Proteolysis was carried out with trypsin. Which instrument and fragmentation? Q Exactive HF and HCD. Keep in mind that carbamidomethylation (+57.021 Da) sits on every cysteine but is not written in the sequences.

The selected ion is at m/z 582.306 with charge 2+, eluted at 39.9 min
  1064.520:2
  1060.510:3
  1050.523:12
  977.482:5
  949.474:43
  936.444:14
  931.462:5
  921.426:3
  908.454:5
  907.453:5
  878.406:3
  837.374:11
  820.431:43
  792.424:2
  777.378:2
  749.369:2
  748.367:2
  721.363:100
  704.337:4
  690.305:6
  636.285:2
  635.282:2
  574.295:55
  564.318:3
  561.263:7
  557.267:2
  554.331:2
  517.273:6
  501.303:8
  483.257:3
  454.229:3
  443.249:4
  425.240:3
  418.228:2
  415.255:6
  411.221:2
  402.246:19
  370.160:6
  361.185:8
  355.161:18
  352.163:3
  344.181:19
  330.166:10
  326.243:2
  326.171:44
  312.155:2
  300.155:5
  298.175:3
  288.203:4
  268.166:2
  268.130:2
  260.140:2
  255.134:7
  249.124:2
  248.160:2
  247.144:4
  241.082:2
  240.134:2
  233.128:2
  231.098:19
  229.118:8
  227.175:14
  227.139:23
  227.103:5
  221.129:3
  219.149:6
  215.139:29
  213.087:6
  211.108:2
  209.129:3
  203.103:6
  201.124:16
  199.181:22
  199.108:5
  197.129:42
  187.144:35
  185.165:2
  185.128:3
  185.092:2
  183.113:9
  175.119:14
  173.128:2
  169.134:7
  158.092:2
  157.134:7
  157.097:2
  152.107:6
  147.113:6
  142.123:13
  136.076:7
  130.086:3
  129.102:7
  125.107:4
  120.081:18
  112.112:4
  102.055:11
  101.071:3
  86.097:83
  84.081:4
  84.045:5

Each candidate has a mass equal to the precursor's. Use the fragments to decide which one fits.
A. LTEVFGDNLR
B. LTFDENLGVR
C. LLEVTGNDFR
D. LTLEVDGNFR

Pick A, LTEVFGDNLR. Matched b and y ions: 13 for A, 4 for B, 4 for C and 4 for D.

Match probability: 0.99
Ion assignments: [(175.119, "y1+"), (288.203, "y2+"), (402.246, "y3+"), (517.273, "y4+"), (574.295, "y5+"), (721.363, "y6+"), (361.185, "y6++"), (820.431, "y7+"), (949.474, "y8+"), (1050.523, "y9+"), (215.139, "b2+"), (344.181, "b3+"), (443.249, "b4+"), (158.092, "y1-NH3+"), (557.267, "y5-NH3+"), (704.337, "y6-NH3+"), (931.462, "y8-H2O+"), (197.129, "b2-H2O+"), (326.171, "b3-H2O+"), (425.240, "b4-H2O+"), (187.144, "a2+"), (415.255, "a4+"), (201.124, "int EV-CO"), (203.103, "int TE-CO"), (211.108, "int EV-H2O"), (213.087, "int TE-H2O"), (219.149, "int VF-CO"), (229.118, "int EV"), (231.098, "int TE"), (247.144, "int VF"), (312.155, "int TEV-H2O"), (330.166, "int TEV"), (84.045, "imm. E-H2O"), (86.097, "imm. L/I"), (102.055, "imm. E"), (120.081, "imm. F")]